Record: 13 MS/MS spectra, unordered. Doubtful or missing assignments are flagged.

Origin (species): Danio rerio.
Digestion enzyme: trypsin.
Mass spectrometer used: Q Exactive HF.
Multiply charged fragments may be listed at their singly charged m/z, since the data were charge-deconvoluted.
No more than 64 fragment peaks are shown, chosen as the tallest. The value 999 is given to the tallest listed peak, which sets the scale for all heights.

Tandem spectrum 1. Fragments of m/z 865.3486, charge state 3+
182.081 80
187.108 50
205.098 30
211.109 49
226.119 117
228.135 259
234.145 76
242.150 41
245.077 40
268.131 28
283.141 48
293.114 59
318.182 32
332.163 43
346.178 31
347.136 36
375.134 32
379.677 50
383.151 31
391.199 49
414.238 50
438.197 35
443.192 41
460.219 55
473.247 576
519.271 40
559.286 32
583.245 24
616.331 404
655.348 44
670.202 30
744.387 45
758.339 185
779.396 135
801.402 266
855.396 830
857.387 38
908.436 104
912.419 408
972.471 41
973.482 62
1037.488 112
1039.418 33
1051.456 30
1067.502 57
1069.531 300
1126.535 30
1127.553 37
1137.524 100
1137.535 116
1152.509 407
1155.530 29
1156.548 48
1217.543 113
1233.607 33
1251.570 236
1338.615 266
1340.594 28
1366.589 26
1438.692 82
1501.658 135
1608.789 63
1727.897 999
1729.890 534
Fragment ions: 187.108 = a2, 268.131 = internal GPP[+15.9949], 283.141 = internal GPQ, 347.136 = a3, 375.134 = b3, 379.677 = y7^2, 473.247 = y4, 758.339 = y7, 855.396 = y8, 912.419 = y9, 1137.524 = y11, 1251.570 = y13, 1366.589 = y14
Top hit: DVC[+57.0215]C[+57.0215]SFDC[+57.0215]IADGGPQGPP[+15.9949]GDP[+15.9949]GQR
Probability: 0.40

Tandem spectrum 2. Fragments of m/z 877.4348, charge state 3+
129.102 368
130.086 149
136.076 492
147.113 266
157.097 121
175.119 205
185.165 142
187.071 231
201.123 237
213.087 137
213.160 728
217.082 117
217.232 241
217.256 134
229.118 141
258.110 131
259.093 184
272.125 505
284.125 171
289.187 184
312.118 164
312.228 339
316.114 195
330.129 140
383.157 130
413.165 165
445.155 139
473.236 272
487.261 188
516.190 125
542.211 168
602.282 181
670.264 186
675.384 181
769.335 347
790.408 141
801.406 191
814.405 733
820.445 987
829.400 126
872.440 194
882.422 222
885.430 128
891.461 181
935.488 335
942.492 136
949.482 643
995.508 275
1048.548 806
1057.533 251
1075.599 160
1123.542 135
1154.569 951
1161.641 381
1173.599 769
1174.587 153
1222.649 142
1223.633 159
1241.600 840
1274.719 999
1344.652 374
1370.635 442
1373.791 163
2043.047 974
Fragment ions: 175.119 = y1, 187.071 = b2, 272.125 = internal EAA, 284.125 = internal PGE, 312.118 = internal EEA-H2O, 316.114 = b3, 330.129 = internal EEA, 413.165 = internal PGEE, 445.155 = b4, 487.261 = y4, 516.190 = b5, 542.211 = internal PGEEE, 670.264 = internal PGEEEQ, 820.445 = y7, 949.482 = y8, 1048.548 = y9, 1057.533 = y19^2, 1161.641 = y10, 1274.719 = y11, 1373.791 = y12, 2043.047 = y18
Top hit: ADEEAAPGEEEQVLLVEPHVTPNR with an M+1 precursor
Probability: 0.99

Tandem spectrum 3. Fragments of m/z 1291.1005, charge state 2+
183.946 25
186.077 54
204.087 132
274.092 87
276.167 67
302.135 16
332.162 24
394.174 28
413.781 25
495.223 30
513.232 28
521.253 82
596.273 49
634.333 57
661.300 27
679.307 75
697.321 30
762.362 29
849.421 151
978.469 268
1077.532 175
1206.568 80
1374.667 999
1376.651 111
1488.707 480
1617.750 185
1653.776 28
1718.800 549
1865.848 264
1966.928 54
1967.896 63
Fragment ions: 276.167 = y2, 394.174 = b3-H2O, 495.223 = b4-H2O, 513.232 = b4, 521.253 = y4, 596.273 = b5-H2O, 634.333 = y5, 697.321 = b6-H2O, 849.421 = y7, 978.469 = y8, 1077.532 = y9, 1206.568 = y10, 1374.667 = y12, 1488.707 = y13, 1617.750 = y14, 1718.800 = y15, 1865.848 = y16, 1966.928 = y17
Top hit: FTYTTTFTENPAEVESQLNMTR with an M+1 precursor
Probability: 0.99

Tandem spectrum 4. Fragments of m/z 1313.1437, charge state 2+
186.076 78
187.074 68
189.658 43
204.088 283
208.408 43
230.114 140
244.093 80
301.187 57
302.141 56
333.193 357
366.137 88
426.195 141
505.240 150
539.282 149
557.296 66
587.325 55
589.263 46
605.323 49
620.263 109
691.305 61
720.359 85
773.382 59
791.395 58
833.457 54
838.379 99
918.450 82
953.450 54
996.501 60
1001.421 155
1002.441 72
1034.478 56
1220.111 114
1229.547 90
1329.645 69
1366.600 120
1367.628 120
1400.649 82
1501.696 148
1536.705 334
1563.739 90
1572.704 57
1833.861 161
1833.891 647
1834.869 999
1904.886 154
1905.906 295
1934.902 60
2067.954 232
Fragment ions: 187.074 = b2, 244.093 = b3, 333.193 = y2, 426.195 = b5-H2O, 505.240 = y4, 539.282 = b6-H2O, 557.296 = b6, 620.263 = y5, 691.305 = y6, 720.359 = b7, 773.382 = b8-H2O, 791.395 = b8, 838.379 = y7, 1001.421 = y8, 1034.478 = y18^2, 1229.547 = y10, 1366.600 = y11, 1536.705 = y13, 1833.891 = y16, 1904.886 = y17, 2067.954 = y18
Top hit: ADGLSLYAPSLGLHEVYFAN[+0.9840]GDWK with an M+1 precursor
Probability: 0.90

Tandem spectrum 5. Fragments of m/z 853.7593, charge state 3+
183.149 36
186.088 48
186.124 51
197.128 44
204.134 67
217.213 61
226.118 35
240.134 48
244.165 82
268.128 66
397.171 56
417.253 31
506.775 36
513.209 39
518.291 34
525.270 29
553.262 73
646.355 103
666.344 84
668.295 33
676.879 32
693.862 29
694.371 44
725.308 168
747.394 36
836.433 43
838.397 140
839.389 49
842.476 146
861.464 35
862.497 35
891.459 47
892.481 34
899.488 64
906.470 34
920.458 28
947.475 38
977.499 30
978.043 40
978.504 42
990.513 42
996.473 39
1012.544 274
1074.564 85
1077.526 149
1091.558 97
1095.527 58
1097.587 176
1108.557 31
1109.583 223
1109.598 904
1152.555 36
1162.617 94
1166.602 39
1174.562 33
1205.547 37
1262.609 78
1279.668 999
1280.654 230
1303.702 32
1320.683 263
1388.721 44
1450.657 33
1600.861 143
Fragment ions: 186.088 = internal GQ, 186.124 = y2-H2O, 197.128 = internal PV, 204.134 = y2, 268.128 = internal P[+15.9949]GP, 397.171 = internal P[+15.9949]GPE, 417.253 = y5, 506.775 = y12^2, 518.291 = y6, 553.262 = internal P[+15.9949]GPEGV, 646.355 = y8, 725.308 = b8, 838.397 = b9, 842.476 = y10, 899.488 = y11, 996.473 = b11, 1012.544 = y12, 1077.526 = b12-H2O, 1095.527 = b12, 1109.598 = y13, 1152.555 = b13, 1166.602 = y14, 1262.609 = b14-H2O, 1279.668 = y15
Top hit: GDP[+15.9949]GPEGVLGTVGQP[+15.9949]GPP[+15.9949]GPVGATGGVGK
Probability: 0.65

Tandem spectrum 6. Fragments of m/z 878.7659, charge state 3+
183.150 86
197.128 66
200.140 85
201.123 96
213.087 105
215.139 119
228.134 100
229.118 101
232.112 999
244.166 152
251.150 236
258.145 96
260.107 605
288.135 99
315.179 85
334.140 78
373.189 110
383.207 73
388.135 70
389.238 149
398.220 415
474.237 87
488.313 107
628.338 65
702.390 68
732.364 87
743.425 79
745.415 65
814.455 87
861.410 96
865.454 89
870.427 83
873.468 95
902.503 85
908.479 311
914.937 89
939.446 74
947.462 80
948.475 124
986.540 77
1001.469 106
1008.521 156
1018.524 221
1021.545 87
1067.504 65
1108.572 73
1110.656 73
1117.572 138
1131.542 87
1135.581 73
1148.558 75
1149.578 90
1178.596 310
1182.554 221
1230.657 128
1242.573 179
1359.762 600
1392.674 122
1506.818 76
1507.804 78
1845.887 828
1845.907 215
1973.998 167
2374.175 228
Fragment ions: 197.128 = internal LT-H2O, 200.140 = internal NI-CO, 215.139 = internal LT, 228.134 = internal NI, 232.112 = a2, 258.145 = y2-H2O, 260.107 = b2, 288.135 = internal TW, 315.179 = internal WK, 373.189 = b3, 389.238 = y3, 474.237 = b4, 488.313 = y4, 908.479 = y7, 914.937 = y17-NH3^2, 1021.545 = y8, 1117.572 = y9-H2O, 1135.581 = y9, 1178.596 = y21-H2O^2, 1845.887 = y17, 1973.998 = y18, 2374.175 = y21
Top hit: C[+57.0215]VLTWKPPTDDGGANIEQYVIEK with an M+1 precursor
Probability: 0.75
Lower-ranked matches: C[+57.0215]VLTWKPPTDDGGAN[+0.9840]IEQYVIEK [0.15]

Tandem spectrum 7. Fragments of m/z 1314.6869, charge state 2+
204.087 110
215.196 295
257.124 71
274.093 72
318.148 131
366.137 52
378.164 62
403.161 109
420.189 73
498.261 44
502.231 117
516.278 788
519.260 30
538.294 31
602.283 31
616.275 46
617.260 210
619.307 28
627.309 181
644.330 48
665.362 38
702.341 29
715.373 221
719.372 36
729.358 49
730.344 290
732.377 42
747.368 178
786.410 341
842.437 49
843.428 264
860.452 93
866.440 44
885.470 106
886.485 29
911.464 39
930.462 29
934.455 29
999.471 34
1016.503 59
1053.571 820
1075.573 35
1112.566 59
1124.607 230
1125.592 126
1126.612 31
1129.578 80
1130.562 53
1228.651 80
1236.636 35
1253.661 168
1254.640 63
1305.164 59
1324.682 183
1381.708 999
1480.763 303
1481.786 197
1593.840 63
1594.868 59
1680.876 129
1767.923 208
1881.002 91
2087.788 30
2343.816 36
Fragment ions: 257.124 = b2, 378.164 = internal YVD, 403.161 = b3-NH3, 420.189 = b3, 498.261 = y6-H2O, 502.231 = b4-NH3, 516.278 = y6, 519.260 = b4, 616.275 = b5-H2O, 617.260 = b5-NH3, 627.309 = y7-NH3, 644.330 = y7, 715.373 = y8, 719.372 = a6, 729.358 = b6-H2O, 730.344 = b6-NH3, 732.377 = y17-NH3^2, 747.368 = b6, 786.410 = y9, 842.437 = b7-H2O, 843.428 = b7-NH3, 860.452 = b7, 885.470 = y10, 930.462 = b8-NH3, 1016.503 = b9-H2O, 1053.571 = y12, 1124.607 = y13, 1129.578 = b10-H2O, 1130.562 = b10-NH3, 1228.651 = b11-H2O, 1236.636 = y14-NH3, 1253.661 = y14, 1305.164 = precursor-H2O^2, 1324.682 = y15, 1381.708 = y16, 1480.763 = y17, 1593.840 = y18, 1680.876 = y19, 1767.923 = y20, 1881.002 = y21
Top hit: QQYVDLISSLVGAEAPAVAAQPTGGGK with an M+1 precursor
Probability: 0.99

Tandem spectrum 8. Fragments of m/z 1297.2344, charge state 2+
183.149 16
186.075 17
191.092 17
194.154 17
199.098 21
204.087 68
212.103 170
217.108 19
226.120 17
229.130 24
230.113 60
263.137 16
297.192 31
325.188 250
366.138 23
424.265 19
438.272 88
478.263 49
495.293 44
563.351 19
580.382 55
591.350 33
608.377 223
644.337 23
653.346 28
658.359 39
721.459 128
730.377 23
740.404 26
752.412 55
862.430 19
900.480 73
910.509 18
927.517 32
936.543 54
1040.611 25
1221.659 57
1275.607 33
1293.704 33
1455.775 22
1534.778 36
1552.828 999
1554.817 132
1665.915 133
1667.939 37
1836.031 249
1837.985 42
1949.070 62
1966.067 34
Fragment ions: 212.103 = internal PN, 263.137 = internal YV, 325.188 = internal PNI, 438.272 = internal PNIL, 495.293 = internal PNILG, 608.377 = internal PNILGI, 644.337 = b6, 653.346 = y5, 740.404 = b7-NH3, 752.412 = y6, 910.509 = b9-NH3, 927.517 = b9, 936.543 = y8, 1040.611 = b10, 1221.659 = y11, 1455.775 = y13, 1552.828 = y14, 1665.915 = y15, 1836.031 = y17, 1949.070 = y18
Top hit: GYVPNILGIIPYAGIDLAVYETLK with an M+1 precursor
Probability: 0.90

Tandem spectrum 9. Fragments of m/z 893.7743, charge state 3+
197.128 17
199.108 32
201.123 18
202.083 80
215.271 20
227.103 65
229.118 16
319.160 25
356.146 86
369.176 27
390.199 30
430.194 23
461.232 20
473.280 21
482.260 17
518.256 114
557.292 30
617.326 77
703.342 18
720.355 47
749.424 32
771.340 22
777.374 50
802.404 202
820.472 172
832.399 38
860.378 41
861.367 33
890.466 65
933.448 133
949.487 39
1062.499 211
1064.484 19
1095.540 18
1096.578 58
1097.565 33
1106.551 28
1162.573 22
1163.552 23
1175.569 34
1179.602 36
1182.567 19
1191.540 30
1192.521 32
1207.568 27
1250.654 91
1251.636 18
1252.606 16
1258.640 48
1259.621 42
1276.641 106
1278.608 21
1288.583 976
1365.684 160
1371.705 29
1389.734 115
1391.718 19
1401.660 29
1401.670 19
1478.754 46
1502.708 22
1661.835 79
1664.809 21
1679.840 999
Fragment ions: 199.108 = internal PE-CO, 201.123 = internal DI-CO, 227.103 = internal PE, 229.118 = internal DI, 319.160 = y3, 356.146 = internal PEE, 390.199 = y4, 461.232 = y5, 518.256 = y6, 617.326 = y7, 703.342 = b6-NH3, 720.355 = b6, 777.374 = b7, 802.404 = y9, 890.466 = b8, 933.448 = y10, 1062.499 = b10, 1191.540 = y12, 1258.640 = b12-H2O, 1259.621 = b12-NH3, 1276.641 = b12, 1288.583 = y13, 1371.705 = b13-H2O, 1389.734 = b13, 1401.670 = y14, 1502.708 = y15
Top hit: YKDEALGIGDITLPEEMGQVGAAGDK with an M+2 precursor
Probability: 0.99

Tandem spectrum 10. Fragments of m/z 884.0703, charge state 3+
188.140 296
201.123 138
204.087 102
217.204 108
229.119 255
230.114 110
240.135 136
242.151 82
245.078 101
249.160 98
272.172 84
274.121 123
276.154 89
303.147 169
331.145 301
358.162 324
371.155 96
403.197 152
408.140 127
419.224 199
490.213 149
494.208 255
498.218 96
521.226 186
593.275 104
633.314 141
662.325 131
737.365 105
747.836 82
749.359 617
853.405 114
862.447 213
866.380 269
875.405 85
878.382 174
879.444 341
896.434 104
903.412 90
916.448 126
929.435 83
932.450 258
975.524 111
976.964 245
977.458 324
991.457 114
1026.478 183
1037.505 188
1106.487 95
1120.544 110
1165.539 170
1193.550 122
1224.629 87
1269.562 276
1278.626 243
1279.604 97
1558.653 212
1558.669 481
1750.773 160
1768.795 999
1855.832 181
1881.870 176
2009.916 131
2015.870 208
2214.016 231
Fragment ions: 201.123 = a2, 229.119 = b2, 358.162 = b3, 408.140 = internal DEY, 521.226 = b4, 1558.669 = y13, 1768.795 = y15, 1855.832 = y16, 2015.870 = y17
Top hit: LDEYLC[+57.0215]SPLPDEIDHNSM[+15.9949]EEVK with an M+1 precursor
Probability: 0.60
Lower-ranked matches: LDEYLC[+57.0215]SPLP[+15.9949]DEIDHNSMEEVK with an M+1 precursor [0.10]

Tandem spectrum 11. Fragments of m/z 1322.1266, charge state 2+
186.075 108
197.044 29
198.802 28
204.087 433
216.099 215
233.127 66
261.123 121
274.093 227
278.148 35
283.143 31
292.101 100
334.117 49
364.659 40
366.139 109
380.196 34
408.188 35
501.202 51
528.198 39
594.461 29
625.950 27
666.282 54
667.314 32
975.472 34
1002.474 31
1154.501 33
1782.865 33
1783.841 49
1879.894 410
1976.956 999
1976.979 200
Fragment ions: 233.127 = internal PY-CO, 261.123 = internal PY, 408.188 = internal PYF, 501.202 = b4-H2O, 666.282 = b5, 975.472 = y8, 1782.865 = y15, 1879.894 = y16, 1976.956 = y17
Top hit: EEPYFPPPEGFTYLQDISLEDR with an M+1 precursor
Probability: 0.60

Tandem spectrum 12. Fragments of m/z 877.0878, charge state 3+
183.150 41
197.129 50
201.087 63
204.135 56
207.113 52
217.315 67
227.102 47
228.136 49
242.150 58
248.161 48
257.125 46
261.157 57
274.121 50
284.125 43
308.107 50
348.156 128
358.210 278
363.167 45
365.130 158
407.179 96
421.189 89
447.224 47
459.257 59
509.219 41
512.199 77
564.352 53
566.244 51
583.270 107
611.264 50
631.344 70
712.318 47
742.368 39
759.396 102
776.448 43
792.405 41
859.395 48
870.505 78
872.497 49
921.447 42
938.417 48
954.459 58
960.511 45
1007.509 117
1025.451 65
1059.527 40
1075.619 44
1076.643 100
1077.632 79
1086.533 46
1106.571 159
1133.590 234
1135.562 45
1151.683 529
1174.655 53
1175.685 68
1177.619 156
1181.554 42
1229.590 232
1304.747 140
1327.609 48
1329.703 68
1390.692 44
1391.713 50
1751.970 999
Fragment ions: 204.135 = y2, 207.113 = a2, 261.157 = y3, 358.210 = y4, 363.167 = b3, 459.257 = y5, 631.344 = y7, 742.368 = y8-NH3, 759.396 = y8, 872.497 = y9, 1025.451 = b8, 1133.590 = y11, 1329.703 = y13
Top hit: SFQQC[+57.0215]FNLC[+57.0215]NPVFNLQTATPGGK with an M+1 precursor
Probability: 0.95

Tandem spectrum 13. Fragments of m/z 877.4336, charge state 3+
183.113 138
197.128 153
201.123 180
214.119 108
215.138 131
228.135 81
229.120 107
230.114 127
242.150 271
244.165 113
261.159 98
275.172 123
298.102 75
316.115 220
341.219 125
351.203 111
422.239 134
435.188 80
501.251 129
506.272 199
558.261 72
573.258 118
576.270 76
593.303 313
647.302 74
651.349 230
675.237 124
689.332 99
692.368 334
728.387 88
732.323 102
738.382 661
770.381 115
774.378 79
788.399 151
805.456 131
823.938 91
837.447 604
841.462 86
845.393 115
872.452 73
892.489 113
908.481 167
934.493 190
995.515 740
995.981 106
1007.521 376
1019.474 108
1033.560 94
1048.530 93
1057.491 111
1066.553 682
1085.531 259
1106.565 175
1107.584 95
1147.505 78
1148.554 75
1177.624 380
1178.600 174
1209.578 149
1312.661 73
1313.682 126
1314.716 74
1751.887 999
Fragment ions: 506.272 = y4, 576.270 = y5-NH3, 593.303 = y5, 692.368 = y6, 805.456 = y7, 934.493 = y8, 1033.560 = y9, 1178.600 = y22^2
Top hit: TDGSFAVNDVPSGSYVVEIVSPSFR with an M+1 precursor
Probability: 0.85